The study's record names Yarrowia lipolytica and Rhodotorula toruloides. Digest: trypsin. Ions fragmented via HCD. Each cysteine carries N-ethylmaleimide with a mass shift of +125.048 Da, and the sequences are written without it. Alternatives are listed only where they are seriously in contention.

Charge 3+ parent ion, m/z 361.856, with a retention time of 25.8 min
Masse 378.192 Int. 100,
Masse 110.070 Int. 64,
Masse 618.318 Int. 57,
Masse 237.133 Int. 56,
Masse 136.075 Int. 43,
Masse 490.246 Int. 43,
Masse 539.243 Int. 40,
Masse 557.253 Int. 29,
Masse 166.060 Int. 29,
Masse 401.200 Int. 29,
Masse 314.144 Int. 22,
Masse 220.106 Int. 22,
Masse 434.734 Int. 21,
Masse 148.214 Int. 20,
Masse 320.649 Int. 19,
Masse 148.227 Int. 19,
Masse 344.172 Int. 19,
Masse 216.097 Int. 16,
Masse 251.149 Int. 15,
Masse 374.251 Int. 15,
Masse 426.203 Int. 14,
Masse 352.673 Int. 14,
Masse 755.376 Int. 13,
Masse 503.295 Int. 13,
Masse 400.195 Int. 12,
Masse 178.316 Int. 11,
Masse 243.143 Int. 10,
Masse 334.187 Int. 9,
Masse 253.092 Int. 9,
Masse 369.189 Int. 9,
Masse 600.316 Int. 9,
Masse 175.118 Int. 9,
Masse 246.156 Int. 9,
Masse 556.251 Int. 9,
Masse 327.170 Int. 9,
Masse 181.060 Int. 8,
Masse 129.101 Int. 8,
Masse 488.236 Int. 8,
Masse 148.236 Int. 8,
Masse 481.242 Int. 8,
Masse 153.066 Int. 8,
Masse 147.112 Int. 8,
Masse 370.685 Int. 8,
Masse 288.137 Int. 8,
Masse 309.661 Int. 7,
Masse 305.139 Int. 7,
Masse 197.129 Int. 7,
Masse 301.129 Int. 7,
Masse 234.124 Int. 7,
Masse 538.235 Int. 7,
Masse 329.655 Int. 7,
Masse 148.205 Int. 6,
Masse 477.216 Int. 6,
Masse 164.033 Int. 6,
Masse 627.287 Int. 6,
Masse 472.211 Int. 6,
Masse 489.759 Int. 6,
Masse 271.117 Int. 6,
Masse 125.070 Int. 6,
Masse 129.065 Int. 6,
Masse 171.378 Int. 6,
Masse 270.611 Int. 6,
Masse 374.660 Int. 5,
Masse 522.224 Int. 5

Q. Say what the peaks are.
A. 147.112 y1; 374.251 y3; 503.295 y4; 618.318 y5; 309.661 y5 2+; 755.376 y6; 378.192 y6 2+; 434.734 y7 2+; 216.097 b2; 129.101 y1-H2O; 243.143 y4-H2O 2+; 369.189 y6-H2O 2+; 489.759 y8-H2O 2+; 490.246 y8-NH3 2+; 472.211 internal DEAR; 110.070 imm(H)

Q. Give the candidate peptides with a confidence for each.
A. SQIHDEARK
Reliability: 0.99

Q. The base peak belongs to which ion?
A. The identity of the m/z 378.192 peak is y6 2+: the last 6 residues (HDEARK), charge 2+.